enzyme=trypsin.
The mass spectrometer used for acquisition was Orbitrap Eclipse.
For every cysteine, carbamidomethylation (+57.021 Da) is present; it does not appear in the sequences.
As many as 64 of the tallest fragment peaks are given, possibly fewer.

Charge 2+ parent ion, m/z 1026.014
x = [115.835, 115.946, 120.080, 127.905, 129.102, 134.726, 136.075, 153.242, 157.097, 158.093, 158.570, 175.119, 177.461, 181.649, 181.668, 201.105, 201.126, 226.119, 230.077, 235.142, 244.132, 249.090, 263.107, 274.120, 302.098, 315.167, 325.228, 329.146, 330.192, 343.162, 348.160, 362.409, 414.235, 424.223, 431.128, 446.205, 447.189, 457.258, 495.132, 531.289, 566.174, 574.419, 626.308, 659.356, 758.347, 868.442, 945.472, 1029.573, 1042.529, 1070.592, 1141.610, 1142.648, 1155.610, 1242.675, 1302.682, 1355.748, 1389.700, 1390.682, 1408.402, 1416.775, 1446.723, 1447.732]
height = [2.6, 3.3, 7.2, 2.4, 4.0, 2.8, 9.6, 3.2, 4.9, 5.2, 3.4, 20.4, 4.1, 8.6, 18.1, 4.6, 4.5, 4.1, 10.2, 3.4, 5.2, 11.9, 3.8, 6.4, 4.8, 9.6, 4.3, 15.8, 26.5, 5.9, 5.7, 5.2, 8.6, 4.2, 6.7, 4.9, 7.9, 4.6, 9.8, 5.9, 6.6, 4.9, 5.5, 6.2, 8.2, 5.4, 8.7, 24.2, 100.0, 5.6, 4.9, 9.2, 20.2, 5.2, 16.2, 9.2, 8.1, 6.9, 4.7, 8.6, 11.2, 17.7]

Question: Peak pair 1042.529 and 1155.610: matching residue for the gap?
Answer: The residue mass of leucine or isoleucine (L/I) is 113.084, which matches the gap of 113.081.

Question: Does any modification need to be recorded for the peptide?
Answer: No.

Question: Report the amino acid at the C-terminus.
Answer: R (arginine).

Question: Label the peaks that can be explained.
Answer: 175.119: y1 +R, 531.289: y4 +NLE, 945.472: y8, 1042.529: y9 +P, 1155.610: y10 +L, 1302.682: y11 +F, 1446.723: y13 +GS, 157.097: b2 +VG, 329.146: b4 +GD, 158.093: y1-NH3, 424.223: b5-H2O, 129.102: a2, 230.077: internal-GGD, 343.162: internal-GGDL, 120.080: imm F, 136.075: imm Y, 1447.732: y13 isotope

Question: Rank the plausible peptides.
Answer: VGGDLYGSFLPGTQQNLER
Confidence: very strong